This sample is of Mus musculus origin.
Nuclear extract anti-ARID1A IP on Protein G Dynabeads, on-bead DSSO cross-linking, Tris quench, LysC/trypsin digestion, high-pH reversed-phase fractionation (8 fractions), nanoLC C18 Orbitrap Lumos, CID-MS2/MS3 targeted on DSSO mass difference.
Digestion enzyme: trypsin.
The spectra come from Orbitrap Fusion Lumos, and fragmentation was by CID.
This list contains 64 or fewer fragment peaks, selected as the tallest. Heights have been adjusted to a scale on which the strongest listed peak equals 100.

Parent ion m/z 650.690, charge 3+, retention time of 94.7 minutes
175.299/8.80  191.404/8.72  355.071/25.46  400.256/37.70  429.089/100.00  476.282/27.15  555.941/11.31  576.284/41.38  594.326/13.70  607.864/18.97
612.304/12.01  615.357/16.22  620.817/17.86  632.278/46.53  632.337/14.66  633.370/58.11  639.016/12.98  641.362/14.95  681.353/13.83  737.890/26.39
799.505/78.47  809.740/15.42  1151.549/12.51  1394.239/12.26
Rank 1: VFDSSSISSQLPLLSTIR (tentative, 60%)
Measured neutral mass: 1949.048 Da
Fragment ions:
| m/z | ion |
|---|---|
| 799.505 | y7 |
| 400.256 | y7++ |
| 476.282 | y4 |
| 607.864 | y11++ |
| 1151.549 | b11 |